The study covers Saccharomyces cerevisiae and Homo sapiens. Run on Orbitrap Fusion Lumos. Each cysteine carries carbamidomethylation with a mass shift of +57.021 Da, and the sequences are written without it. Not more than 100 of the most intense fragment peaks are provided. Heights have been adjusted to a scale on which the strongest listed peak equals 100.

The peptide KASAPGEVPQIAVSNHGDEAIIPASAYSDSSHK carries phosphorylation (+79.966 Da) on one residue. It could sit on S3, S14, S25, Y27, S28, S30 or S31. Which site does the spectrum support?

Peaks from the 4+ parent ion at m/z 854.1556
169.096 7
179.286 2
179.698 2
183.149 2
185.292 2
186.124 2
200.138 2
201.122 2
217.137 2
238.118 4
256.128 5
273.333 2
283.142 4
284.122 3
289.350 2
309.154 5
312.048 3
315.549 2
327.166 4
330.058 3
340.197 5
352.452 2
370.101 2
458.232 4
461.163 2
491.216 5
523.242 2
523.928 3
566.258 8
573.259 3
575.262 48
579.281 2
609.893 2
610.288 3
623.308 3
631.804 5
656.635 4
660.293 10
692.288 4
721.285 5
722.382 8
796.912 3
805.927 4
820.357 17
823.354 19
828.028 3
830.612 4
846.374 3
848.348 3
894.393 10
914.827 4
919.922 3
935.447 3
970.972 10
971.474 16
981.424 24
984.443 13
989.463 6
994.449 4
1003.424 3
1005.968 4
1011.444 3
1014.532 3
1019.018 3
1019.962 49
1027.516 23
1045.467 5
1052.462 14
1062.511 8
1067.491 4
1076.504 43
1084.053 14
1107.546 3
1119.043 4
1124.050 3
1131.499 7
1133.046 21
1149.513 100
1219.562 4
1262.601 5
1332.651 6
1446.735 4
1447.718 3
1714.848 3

S3 accounts for b7 at 721.285, b8 at 820.357 and b10 at 1045.467, which S14 cannot do. The observation of y11++ at 575.262, b20++ at 1019.962 and y11 at 1149.513 is consistent with S3 and inconsistent with S25. The observation of y11++ at 575.262, b20++ at 1019.962 and y11 at 1149.513 is consistent with S3 and inconsistent with Y27. The modified site is S3, giving KAS[Phospho]APGEVPQIAVSNHGDEAIIPASAYSDSSHK.

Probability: 0.99
Marked peaks:
169.096 → internal-AP
200.138 → b2
238.118 → internal-PAS-H2O
256.128 → internal-PAS
284.122 → internal-PGE
327.166 → internal-PASA
340.197 → b4-H3PO4
458.232 → y4
491.216 → y9++
523.242 → b10++
566.258 → y11-H2O++
573.259 → y5
575.262 → y11++
623.308 → b7-H3PO4
631.804 → y12++
656.635 → b19+++
660.293 → y6
721.285 → b7
722.382 → b8-H3PO4
820.357 → b8
823.354 → y7
894.393 → y8
919.922 → b18++
935.447 → b19-H3PO4++
970.972 → b20-H3PO4++
971.474 → b20-H3PO4++ isotope
981.424 → y9
984.443 → b19++
1011.444 → b20-NH3++
1019.962 → b20++
1027.516 → b21-H3PO4++
1045.467 → b10
1052.462 → y10
1067.491 → b21-H2O++
1076.504 → b21++
1084.053 → b22-H3PO4++
1124.050 → b22-H2O++
1131.499 → y11-H2O
1133.046 → b22++
1149.513 → y11
1262.601 → y12